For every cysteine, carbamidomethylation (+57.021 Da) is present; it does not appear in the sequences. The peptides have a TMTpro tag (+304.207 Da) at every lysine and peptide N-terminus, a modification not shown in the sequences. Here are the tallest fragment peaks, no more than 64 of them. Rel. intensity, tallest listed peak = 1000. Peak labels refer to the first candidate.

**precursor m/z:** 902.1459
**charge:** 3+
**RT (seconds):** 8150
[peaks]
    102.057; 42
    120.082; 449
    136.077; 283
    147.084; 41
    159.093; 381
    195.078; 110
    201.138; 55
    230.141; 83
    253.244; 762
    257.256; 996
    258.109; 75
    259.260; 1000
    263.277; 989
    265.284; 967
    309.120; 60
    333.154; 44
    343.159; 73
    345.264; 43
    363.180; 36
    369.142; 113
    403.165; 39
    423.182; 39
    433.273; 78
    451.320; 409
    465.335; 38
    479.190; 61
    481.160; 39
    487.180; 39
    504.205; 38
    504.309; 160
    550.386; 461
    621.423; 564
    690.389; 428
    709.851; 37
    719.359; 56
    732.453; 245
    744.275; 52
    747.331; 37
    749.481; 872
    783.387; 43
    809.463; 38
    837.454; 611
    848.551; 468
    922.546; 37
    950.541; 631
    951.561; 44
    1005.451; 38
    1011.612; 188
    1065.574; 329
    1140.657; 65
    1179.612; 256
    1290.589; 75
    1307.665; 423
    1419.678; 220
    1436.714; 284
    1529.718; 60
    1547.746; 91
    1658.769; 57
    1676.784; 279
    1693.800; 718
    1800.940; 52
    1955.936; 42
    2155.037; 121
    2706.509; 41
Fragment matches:
451.320 y1+
550.386 y2+
621.423 y3+
749.481 y4+
848.551 y5+
1011.612 y6+
1140.657 y7+
433.273 b1+
504.309 b2+
690.389 b3+
837.454 b4+
950.541 b5+
1065.574 b6+
1179.612 b7+
1307.665 b8+
1436.714 b9+
1693.800 b11+
1955.936 b13+
2155.037 b15+
732.453 y4-NH3+
1419.678 b9-NH3+
1547.746 b10-NH3+
1676.784 b11-NH3+
809.463 a4+
922.546 a5+
258.109 int QE
343.159 int IDN
487.180 int DNQE
120.082 F immonium
136.077 Y immonium
159.093 W immonium
Putative peptide: QAWFIDNQEQEYVQAVK, probability 0.99
Formula: C111[13C]14H188N26[15N]4O36 | Error: +0.2 ppm | Share of listed intensity explained: 60% | Backbone bonds with an ion: 16 of 16 | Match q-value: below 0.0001

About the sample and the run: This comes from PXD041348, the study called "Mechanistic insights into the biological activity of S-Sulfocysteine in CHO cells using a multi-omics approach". Sample from Cricetulus griseus. Experimental condition: run type: fraction series; strain: CHO-K1 GS; material: cells; extract: tryptic peptides, high pH reversed-phase fraction; fraction: fraction 3. Digestion protease: trypsin. Instrument = timsTOF Pro.